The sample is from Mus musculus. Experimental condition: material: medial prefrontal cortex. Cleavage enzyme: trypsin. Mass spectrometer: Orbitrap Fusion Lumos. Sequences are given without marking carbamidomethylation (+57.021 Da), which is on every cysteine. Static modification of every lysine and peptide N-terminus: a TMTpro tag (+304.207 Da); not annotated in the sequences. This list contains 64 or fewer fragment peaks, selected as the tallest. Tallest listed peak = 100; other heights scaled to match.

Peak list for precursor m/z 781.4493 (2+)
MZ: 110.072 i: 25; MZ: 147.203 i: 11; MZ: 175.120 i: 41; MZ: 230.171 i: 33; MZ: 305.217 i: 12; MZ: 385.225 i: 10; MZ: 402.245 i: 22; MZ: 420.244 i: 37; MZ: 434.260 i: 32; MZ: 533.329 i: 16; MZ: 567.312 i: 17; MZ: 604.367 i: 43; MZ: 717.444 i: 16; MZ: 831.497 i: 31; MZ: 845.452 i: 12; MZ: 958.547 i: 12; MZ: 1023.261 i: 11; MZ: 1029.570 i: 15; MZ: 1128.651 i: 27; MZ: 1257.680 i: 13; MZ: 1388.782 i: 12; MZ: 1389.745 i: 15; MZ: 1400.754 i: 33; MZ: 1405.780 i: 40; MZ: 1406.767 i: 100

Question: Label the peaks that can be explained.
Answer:
  175.12 y1+ +R
  402.25 y3+ +NI
  845.45 y7+
  958.55 y8+ +I
  1029.57 y9+ +A
  1128.65 y10+ +V
  434.26 b1+ +E
  533.33 b2+ +V
  604.37 b3+ +A
  717.44 b4+ +I
  831.50 b5+ +N
  385.23 y3-NH3+
  1257.68 b9-NH3+
  305.22 intact tag

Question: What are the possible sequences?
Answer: {"EVAINVTENIR": "almost certain"}

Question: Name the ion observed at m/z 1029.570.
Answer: m/z 1029.570 is labelled y9+, which refers to the last 9 residues (AINVTENIR), charge 1+.

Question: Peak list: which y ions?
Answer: y1, y3, y7, y8, y9 and y10.

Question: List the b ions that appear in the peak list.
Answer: b1, b2, b3, b4 and b5.